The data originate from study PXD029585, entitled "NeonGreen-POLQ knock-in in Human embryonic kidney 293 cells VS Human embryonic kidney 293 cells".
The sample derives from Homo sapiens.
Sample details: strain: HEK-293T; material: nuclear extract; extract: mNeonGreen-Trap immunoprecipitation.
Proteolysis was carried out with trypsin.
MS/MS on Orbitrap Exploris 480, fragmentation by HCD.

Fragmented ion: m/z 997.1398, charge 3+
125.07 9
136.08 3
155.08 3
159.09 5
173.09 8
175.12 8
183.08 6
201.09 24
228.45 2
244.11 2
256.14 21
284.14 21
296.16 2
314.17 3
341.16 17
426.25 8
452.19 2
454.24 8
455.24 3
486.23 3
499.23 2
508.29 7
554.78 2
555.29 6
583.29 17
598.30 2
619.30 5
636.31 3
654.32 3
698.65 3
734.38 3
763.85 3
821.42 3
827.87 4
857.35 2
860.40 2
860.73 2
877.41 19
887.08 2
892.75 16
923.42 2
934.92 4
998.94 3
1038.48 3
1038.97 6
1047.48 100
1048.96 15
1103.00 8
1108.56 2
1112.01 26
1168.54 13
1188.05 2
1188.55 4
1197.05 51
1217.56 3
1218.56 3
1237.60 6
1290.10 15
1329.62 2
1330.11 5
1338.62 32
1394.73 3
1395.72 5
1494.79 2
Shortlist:
1. EALPWGLEPQDVQSSDEMRSPEGYLR, 0.99
Precursor error: +1.7 ppm
Share of listed intensity explained: 86%
Taxon: Homo sapiens
Measured neutral mass: 2988.398 Da
Peaks accounted for: 136.08 immonium Y, 159.09 immonium W, 173.09 a2, 175.12 y1, 183.08 b2-H2O, 201.09 b2, 244.11 int WG, 256.14 int PW-CO, 284.14 int PW, 296.16 b3-H2O, 314.17 b3, 341.16 int PWG, 454.24 int LPWG, 486.23 int WGLE, 508.29 y4, 554.78 y9++, 583.29 int PWGLE, 619.30 y10++, 636.31 b6-H2O, 654.32 b6, 734.38 y6, 763.85 y13++, 821.42 y7, 827.87 y14++, 877.41 y15++, 892.75 y23+++, 934.92 y16++, 998.94 y17++, 1038.48 y18-H2O++, 1038.97 y18-NH3++, 1047.48 y18++, 1103.00 y19-H2O++, 1108.56 y9, 1112.01 y19++, 1168.54 y20++, 1188.05 y21-H2O++, 1188.55 y21-NH3++, 1197.05 y21++, 1237.60 y10, 1290.10 y22++, 1329.62 y23-H2O++, 1330.11 y23-NH3++, 1338.62 y23++